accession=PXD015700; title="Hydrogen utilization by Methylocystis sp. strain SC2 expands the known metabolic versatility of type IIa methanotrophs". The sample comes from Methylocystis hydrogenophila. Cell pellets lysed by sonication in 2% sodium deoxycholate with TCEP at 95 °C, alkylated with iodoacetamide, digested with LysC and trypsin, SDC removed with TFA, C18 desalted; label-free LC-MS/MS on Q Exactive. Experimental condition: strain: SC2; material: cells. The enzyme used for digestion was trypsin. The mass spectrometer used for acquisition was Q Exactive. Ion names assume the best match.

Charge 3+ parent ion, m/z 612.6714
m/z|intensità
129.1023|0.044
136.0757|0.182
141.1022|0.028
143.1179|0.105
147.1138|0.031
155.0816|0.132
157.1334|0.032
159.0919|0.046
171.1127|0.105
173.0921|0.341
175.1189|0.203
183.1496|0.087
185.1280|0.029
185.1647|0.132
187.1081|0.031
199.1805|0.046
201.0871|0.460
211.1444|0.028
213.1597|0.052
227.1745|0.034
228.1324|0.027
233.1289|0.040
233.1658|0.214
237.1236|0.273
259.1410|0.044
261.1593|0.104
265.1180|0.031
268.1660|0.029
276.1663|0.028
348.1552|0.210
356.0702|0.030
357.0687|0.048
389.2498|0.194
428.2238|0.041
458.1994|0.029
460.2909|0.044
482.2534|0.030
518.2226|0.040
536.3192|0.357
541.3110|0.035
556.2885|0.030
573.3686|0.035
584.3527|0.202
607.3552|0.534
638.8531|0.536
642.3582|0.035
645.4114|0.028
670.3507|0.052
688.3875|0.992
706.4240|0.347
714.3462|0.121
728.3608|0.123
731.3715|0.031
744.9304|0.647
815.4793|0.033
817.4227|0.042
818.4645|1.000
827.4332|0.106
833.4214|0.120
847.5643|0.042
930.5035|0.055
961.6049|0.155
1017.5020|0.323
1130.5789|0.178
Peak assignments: {"y1 +R": 175.1189, "y2 +T": 276.1663, "y3 +L": 389.2498, "y4 +F": 536.3192, "y5 +A": 607.3552, "y6 +V": 706.4240, "y11++": 638.8531, "y12++ +V": 688.3875, "y13++ +L": 744.9304, "y14++ +F": 818.4645, "b2 +AE": 201.0871, "b3 +F": 348.1552, "b9": 1017.5020, "b10 +I": 1130.5789, "y2-NH3": 259.1410, "a2": 173.0921, "VA-CO internal": 143.1179, "VA internal": 171.1127, "LV-CO internal": 185.1647, "LV internal": 213.1597, "FL-CO internal": 233.1658, "FL internal": 261.1593, "VGRD internal": 428.2238, "GRDE internal": 458.1994}
Candidate sequences: {"AEFLVGRDEIVAFLTR": "99%"}
Modifications: none
Molecular formula: C84H134N22O24
Theoretical neutral mass: 1834.9941 Da
Precursor error: -1.0 ppm
Backbone bonds with an ion: 11 of 15
Measured neutral mass: 1834.992 Da
Order taken from the database: A1-E2, G6-E9